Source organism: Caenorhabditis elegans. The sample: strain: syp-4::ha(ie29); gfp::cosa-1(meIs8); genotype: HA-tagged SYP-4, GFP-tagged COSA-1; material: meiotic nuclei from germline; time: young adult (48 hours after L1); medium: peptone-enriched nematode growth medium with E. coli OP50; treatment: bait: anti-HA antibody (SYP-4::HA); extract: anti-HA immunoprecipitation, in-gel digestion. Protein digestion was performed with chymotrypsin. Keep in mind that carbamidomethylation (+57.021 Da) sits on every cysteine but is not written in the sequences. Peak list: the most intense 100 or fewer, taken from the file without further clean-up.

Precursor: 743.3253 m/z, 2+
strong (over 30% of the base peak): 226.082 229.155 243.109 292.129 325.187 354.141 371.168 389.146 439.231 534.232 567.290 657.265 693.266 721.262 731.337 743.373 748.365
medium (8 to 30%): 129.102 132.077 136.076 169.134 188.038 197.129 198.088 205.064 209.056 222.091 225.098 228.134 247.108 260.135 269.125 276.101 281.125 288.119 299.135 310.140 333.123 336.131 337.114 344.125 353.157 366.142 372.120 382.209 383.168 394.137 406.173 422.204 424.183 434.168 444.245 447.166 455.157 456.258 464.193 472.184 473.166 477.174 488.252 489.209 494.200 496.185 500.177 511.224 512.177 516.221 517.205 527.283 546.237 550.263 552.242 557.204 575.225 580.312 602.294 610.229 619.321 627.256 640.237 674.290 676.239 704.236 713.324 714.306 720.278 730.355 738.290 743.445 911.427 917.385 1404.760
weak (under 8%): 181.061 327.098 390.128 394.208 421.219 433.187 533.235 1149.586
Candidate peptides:
1) GM[Oxidation]QNQYPVQNQY	99%
Modifications: oxidation on M2 | Monoisotopic mass: 1484.6354 Da | Share of listed intensity explained: 25% | Precursor neutral mass: 1484.636 Da | Stretches of unproven order: G1-M2, P7-V8, Q11-Y12
Peak identities: 310.140 = y2, 424.183 = y3, 552.242 = y4, 748.365 = y6, 911.427 = y7, 205.064 = b2, 333.123 = b3, 447.166 = b4, 575.225 = b5, 738.290 = b6, 292.129 = y2-H2O, 406.173 = y3-H2O, 534.232 = y4-H2O, 731.337 = y6-NH3, 269.125 = b3-CH4SO, 383.168 = b4-CH4SO, 511.224 = b5-CH4SO, 674.290 = b6-CH4SO, 720.278 = b6-H2O, 721.262 = b6-NH3, 917.385 = b8-NH3, 136.076 = Y immonium